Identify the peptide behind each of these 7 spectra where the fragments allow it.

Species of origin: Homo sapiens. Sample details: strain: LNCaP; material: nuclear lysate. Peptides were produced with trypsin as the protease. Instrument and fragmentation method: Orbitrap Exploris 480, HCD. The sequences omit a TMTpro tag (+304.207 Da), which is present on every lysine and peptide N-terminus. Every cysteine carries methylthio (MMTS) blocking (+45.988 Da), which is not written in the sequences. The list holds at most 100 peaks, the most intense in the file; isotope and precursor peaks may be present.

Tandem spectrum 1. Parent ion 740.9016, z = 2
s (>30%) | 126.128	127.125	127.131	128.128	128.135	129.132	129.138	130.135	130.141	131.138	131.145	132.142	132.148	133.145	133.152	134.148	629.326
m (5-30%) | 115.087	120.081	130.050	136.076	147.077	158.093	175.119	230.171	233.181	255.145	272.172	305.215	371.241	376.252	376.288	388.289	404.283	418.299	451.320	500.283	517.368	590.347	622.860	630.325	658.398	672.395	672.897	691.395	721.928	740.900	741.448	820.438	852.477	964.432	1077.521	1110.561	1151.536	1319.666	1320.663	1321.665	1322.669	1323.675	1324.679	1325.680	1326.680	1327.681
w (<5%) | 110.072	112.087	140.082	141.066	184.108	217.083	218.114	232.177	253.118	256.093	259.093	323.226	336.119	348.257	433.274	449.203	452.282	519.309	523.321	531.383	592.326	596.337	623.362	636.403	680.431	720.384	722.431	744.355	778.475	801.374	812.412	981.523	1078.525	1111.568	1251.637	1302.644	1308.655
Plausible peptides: {"VLYGDEEVPR": "99%"}
PTMs: only the fixed ones
Error: -0.5 ppm
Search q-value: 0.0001
Labelled peaks: 112.087 immonium R-NH3, 126.128 reporter ion, 127.125 reporter ion, 127.131 reporter ion, 128.128 reporter ion, 128.135 reporter ion, 129.132 reporter ion, 129.138 reporter ion, 130.135 reporter ion, 130.141 reporter ion, 131.138 reporter ion, 131.145 reporter ion, 132.142 reporter ion, 132.148 reporter ion, 133.145 reporter ion, 133.152 reporter ion, 134.148 reporter ion, 136.076 immonium Y, 158.093 y1-NH3, 175.119 y1, 255.145 y2-NH3, 272.172 y2, 305.215 whole tag, 336.119 internal-YGD, 371.241 y3, 376.288 a1, 404.283 b1, 449.203 internal-LYGD, 500.283 y4, 517.368 b2, 629.326 y5, 630.325 y5 13C, 680.431 b3, 740.900 parent^2, 744.355 y6, 801.374 y7, 852.477 b5, 964.432 y8, 981.523 b6, 1077.521 y9, 1078.525 y9 13C, 1110.561 b7, 1111.568 b7 13C

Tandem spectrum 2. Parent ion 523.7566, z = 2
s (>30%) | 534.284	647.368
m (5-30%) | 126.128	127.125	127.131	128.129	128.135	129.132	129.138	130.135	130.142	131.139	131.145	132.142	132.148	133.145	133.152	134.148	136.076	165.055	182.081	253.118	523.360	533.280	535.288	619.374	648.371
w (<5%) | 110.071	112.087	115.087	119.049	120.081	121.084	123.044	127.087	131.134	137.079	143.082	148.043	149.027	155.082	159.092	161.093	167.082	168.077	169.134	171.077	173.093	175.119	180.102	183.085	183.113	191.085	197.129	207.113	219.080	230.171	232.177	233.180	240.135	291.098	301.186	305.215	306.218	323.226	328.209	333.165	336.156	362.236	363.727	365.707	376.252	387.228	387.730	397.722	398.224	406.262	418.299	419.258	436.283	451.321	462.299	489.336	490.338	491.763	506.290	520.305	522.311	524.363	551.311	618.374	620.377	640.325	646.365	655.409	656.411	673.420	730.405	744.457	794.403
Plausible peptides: {"GGDLM[Oxidation]AY": "99%"}
PTMs: oxidation on M5
Error: -8.4 ppm
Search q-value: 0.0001
Labelled peaks: 126.128 reporter ion, 127.125 reporter ion, 127.131 reporter ion, 128.129 reporter ion, 128.135 reporter ion, 129.132 reporter ion, 129.138 reporter ion, 130.135 reporter ion, 130.142 reporter ion, 131.134 reporter ion, 131.139 reporter ion, 131.145 reporter ion, 132.142 reporter ion, 132.148 reporter ion, 133.145 reporter ion, 133.152 reporter ion, 134.148 reporter ion, 136.076 immonium Y, 137.079 immonium Y 13C, 182.081 y1, 183.085 y1 13C, 191.085 internal-M[Oxidation]A-CO, 219.080 internal-M[Oxidation]A, 253.118 y2, 305.215 whole tag, 306.218 whole tag 13C, 336.156 y3-CH4SO, 362.236 b1, 419.258 b2, 491.763 parent-CH4SO^2, 506.290 a3, 534.284 b3, 535.288 b3 13C, 619.374 a4, 620.377 a4 13C, 647.368 b4, 648.371 b4 13C, 730.405 b5-CH4SO, 794.403 b5

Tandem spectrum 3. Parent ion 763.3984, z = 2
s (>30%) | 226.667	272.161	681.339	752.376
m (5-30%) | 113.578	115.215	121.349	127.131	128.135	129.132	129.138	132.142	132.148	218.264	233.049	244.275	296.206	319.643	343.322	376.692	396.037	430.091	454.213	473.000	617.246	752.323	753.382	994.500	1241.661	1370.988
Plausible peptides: {"CLNALEELGTL": "70%"}
Labelled peaks: 127.131 reporter ion, 128.135 reporter ion, 129.132 reporter ion, 129.138 reporter ion, 132.142 reporter ion, 132.148 reporter ion, 272.161 y3-H2O, 454.213 b1, 681.339 b3, 752.376 b4, 753.382 b4 13C, 994.500 b6

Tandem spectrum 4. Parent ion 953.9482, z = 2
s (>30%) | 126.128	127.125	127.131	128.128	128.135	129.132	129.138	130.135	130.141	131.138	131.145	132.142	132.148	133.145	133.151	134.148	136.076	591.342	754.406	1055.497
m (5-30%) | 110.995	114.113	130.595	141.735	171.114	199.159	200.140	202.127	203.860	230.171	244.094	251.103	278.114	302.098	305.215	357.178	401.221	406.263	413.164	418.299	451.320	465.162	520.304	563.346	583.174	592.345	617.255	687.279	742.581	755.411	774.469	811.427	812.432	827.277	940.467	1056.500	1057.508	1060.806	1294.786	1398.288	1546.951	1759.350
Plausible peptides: {"TGGAYGEDLGADYNLS": "90%"}
PTMs: only the fixed ones
Error: -5.2 ppm
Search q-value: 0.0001
Labelled peaks: 126.128 reporter ion, 127.125 reporter ion, 127.131 reporter ion, 128.128 reporter ion, 128.135 reporter ion, 129.132 reporter ion, 129.138 reporter ion, 130.135 reporter ion, 130.141 reporter ion, 131.138 reporter ion, 131.145 reporter ion, 132.142 reporter ion, 132.148 reporter ion, 133.145 reporter ion, 133.151 reporter ion, 134.148 reporter ion, 136.076 immonium Y, 171.114 internal-LG, 244.094 internal-GAD, 278.114 internal-YN, 302.098 internal-GED, 305.215 whole tag, 357.178 internal-DLGA, 406.263 b1, 465.162 internal-YGED, 520.304 b3, 563.346 a4, 591.342 b4, 592.345 b4 13C, 754.406 b5, 755.411 b5 13C, 811.427 b6, 812.432 b6 13C, 940.467 b7, 1055.497 b8, 1056.500 b8 13C, 1057.508 b8 13C2

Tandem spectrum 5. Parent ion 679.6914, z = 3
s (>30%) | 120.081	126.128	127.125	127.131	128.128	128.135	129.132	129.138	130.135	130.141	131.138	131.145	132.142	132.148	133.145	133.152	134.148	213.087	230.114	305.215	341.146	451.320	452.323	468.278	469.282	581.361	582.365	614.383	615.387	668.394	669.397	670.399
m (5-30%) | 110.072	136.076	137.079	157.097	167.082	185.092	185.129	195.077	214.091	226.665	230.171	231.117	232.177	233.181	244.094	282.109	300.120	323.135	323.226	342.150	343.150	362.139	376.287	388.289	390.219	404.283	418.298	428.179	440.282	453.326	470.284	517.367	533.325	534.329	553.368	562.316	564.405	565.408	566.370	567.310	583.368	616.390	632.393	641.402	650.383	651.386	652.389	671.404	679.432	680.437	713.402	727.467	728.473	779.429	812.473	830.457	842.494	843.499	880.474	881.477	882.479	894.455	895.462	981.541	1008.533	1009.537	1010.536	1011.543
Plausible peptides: {"VEVM[Oxidation]DPSFVCLK": "99%"}
PTMs: oxidation on M4
Error: -5.8 ppm
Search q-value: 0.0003
Labelled peaks: 120.081 immonium F, 126.128 reporter ion, 127.125 reporter ion, 127.131 reporter ion, 128.128 reporter ion, 128.135 reporter ion, 129.132 reporter ion, 129.138 reporter ion, 130.135 reporter ion, 130.141 reporter ion, 131.138 reporter ion, 131.145 reporter ion, 132.142 reporter ion, 132.148 reporter ion, 133.145 reporter ion, 133.152 reporter ion, 134.148 reporter ion, 282.109 internal-DPS-H2O, 300.120 internal-DPS, 305.215 whole tag, 362.139 internal-VM[Oxidation]D, 376.287 a1, 404.283 b1, 451.320 y1, 452.323 y1 13C, 453.326 y1 13C2, 533.325 b2, 534.329 b2 13C, 564.405 y2, 565.408 y2 13C, 614.383 b3-H2O, 632.393 b3, 713.402 y3, 779.429 b4, 812.473 y4, 830.457 b5-CH4SO, 894.455 b5, 895.462 b5 13C

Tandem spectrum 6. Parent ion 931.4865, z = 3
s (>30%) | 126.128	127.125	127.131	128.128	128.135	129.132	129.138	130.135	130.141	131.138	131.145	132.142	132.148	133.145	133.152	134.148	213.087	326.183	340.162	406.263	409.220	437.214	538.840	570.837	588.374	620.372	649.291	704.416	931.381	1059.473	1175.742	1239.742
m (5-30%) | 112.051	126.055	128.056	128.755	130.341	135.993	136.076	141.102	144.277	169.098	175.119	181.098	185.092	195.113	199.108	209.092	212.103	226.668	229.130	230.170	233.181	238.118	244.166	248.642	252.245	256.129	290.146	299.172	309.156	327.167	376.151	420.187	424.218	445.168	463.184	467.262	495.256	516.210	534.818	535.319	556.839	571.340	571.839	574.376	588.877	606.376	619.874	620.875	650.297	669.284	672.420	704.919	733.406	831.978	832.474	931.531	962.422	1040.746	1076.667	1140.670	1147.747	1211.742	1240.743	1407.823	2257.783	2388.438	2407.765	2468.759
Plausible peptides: {"KM[Oxidation]GQAVPAPTGAPPGGQPDYSAA": "90%"}
PTMs: oxidation on M2
Error: -3.0 ppm
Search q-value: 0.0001
Labelled peaks: 126.128 reporter ion, 127.125 reporter ion, 127.131 reporter ion, 128.128 reporter ion, 128.135 reporter ion, 129.132 reporter ion, 129.138 reporter ion, 130.135 reporter ion, 130.141 reporter ion, 131.138 reporter ion, 131.145 reporter ion, 132.142 reporter ion, 132.148 reporter ion, 133.145 reporter ion, 133.152 reporter ion, 134.148 reporter ion, 136.076 immonium Y, 212.103 internal-PGG, 238.118 internal-PTG-H2O, 256.129 internal-PTG, 299.172 internal-QAV, 309.156 internal-PPGG, 327.167 internal-APTG, 340.162 internal-PGGQ, 376.151 internal-PDY, 424.218 internal-PAPTG, 437.214 internal-PPGGQ, 463.184 internal-PDYS, 495.256 internal-PAPTGA, 535.319 b4^2, 570.837 b5^2, 571.340 b5^2 13C, 571.839 b5^2 13C2, 620.372 b6^2, 620.875 b6^2 13C, 704.416 b8^2, 704.919 b8^2 13C, 831.978 b11^2, 832.474 b11^2 13C, 962.422 y10, 1059.473 y11, 1076.667 b5-CH4SO, 1140.670 b5, 1175.742 b6-CH4SO, 1211.742 a6, 1239.742 b6, 1240.743 b6 13C, 1407.823 b8

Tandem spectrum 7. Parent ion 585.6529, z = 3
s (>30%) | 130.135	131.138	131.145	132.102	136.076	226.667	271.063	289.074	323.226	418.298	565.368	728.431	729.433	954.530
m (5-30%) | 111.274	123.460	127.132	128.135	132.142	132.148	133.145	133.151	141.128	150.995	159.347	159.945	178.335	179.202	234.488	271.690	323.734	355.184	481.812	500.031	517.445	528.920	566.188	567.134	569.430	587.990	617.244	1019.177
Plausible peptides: {"IFYPEIEEVQAL": "70%"}
Labelled peaks: 127.132 reporter ion, 128.135 reporter ion, 130.135 reporter ion, 131.138 reporter ion, 131.145 reporter ion, 132.142 reporter ion, 132.148 reporter ion, 133.145 reporter ion, 133.151 reporter ion, 136.076 immonium Y, 418.298 b1, 565.368 b2, 728.431 b3, 729.433 b3 13C, 954.530 b5